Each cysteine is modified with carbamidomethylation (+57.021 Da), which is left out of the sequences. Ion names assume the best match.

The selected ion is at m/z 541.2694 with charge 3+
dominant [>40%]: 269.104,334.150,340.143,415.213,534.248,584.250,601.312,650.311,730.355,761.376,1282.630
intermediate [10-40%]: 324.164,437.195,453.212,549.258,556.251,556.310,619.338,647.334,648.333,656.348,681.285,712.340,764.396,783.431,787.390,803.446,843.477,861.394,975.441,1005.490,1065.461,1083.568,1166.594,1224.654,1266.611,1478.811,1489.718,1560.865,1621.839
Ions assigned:
b2	269.104
internal SVH	324.164
b3	340.143
y3	415.213
b4	437.195
internal ESVH	453.212
b5	534.248
y5	601.312
a6	619.338
b6	647.334
y6-H2O	712.340
y6	730.355
b7	761.376
y7	861.394
y8	975.441
y11	1282.630
Peptide call: MHAPPINMESVHMK
Reliability: fairly confident
Could also be: none close
Calculated mass: 1620.7575 Da
Mass error: +17.8 ppm
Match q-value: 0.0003
Protein: Coatomer subunit delta (ARCN1, P48444)
Taxon: Homo sapiens

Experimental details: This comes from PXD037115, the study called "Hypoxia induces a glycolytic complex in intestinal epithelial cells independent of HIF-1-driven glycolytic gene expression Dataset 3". Origin (species): Homo sapiens. The study asks how hypoxia promotes glycolysis beyond HIF-1-driven transcription of glycolytic enzymes. Rate-limiting glycolytic enzymes were immunoprecipitated from Caco-2 intestinal epithelial cells kept in normoxia or hypoxia (1% O2), and their interactomes were analysed by mass spectrometry. Recorded for this sample: strain: Caco-2; material: cells. The peptides come from proteins digested with trypsin. Instrument for these spectra: Q Exactive. Peaks come from MaxQuant's processed lists, in which most multiply charged fragments are given as 1+.